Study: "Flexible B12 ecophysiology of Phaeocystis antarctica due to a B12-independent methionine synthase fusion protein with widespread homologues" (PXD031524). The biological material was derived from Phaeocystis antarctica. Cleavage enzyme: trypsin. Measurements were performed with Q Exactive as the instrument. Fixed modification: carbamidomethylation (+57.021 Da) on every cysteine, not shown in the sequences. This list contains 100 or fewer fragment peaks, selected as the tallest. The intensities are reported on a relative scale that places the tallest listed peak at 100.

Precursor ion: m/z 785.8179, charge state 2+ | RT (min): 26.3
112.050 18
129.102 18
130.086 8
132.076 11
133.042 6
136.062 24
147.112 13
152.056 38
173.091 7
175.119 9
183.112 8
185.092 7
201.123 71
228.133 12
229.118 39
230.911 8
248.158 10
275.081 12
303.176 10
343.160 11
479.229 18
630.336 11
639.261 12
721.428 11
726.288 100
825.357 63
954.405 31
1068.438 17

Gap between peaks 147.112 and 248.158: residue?
It works out to 101.046, which fits threonine (T) (residue mass 101.048).

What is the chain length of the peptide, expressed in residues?
The peptide is 13 residues long.

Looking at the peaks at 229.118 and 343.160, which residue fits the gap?
A difference of 114.042 is observed; it matches asparagine (N), residue mass 114.043.

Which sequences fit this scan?
DLNCNEVSCCATK (99%)

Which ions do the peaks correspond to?
| m/z | ion |
|---|---|
| 129.102 | y1-H2O |
| 130.086 | y1-NH3 |
| 133.042 | imm. C(cam) |
| 147.112 | y1 |
| 173.091 | internal AT |
| 201.123 | a2 |
| 228.133 | internal LN |
| 229.118 | b2 |
| 248.158 | y2 |
| 275.081 | internal NC |
| 343.160 | b3 |
| 479.229 | y4 |
| 639.261 | y5 |
| 726.288 | y6 |
| 825.357 | y7 |
| 954.405 | y8 |
| 1068.438 | y9 |